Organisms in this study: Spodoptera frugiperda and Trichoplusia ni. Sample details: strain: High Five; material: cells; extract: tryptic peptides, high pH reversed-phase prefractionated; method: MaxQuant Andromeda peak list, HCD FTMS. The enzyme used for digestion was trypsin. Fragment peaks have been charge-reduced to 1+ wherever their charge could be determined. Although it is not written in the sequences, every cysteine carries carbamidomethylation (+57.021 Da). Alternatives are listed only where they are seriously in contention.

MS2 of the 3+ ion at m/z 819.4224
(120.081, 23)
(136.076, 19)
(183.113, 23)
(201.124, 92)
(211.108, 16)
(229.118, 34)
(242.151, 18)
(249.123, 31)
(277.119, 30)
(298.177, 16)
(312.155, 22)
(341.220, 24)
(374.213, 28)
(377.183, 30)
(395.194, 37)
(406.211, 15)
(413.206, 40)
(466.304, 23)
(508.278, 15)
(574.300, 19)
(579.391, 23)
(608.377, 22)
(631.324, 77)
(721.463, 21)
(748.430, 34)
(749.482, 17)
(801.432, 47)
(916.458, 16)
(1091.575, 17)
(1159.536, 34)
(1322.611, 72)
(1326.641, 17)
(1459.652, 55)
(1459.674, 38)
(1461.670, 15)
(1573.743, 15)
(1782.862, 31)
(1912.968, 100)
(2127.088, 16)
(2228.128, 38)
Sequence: EVTTILQVIHYNEDGIGPACVK [0.99]
Modified residues: only the fixed ones
Theoretical neutral mass: 2455.2417 Da
Intensity explained: 61%
Backbone bonds with an ion: 11 of 21
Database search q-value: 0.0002
Observed mass: 2455.245 Da
Peak identities: 136.076 Y immonium, 201.124 a2, 211.108 b2-H2O, 229.118 b2, 242.151 internal LQ, 312.155 b3-H2O, 341.220 internal LQV, 406.211 y3, 413.206 b4-H2O, 574.300 y5, 631.324 y6, 801.432 y8, 916.458 y9, 1159.536 y11, 1322.611 y12, 1459.674 y13, 1782.862 y16-NH3, 1912.968 y17, 2127.088 y19, 2228.128 y20